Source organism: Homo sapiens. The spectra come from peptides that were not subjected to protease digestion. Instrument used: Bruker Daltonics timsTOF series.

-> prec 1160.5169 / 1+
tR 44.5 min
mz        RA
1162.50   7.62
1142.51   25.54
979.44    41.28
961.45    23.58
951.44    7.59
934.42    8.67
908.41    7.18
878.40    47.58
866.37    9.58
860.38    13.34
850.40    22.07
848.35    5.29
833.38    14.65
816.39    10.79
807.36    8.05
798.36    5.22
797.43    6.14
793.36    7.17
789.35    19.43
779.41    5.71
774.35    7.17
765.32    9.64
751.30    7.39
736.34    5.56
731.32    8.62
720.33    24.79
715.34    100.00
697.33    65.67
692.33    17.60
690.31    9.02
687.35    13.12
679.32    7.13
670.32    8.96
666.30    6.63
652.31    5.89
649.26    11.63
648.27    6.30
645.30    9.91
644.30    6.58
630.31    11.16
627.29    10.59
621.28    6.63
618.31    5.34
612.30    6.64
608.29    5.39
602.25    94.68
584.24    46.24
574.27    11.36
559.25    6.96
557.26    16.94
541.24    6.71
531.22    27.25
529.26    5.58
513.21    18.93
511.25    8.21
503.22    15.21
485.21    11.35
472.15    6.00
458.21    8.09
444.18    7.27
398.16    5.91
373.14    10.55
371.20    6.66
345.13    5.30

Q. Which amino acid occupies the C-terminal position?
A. Y, that is, tyrosine.

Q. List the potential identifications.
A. SAADWALYTY
Match confidence: 99%

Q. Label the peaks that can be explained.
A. 371.20 [WAL internal] | 373.14 [ADW internal] | 444.18 [AADW internal] | 503.22 [a5] | 513.21 [b5-H2O] | 531.22 [b5] | 584.24 [b6-H2O] | 602.25 [b6] | 612.30 [y5-H2O] | 630.31 [y5] | 687.35 [a7] | 697.33 [b7-H2O] | 715.34 [b7] | 798.36 [y6-H2O] | 816.39 [y6] | 850.40 [a8] | 860.38 [b8-H2O] | 878.40 [b8] | 951.44 [a9] | 979.44 [b9] | 1142.51 [precursor-H2O]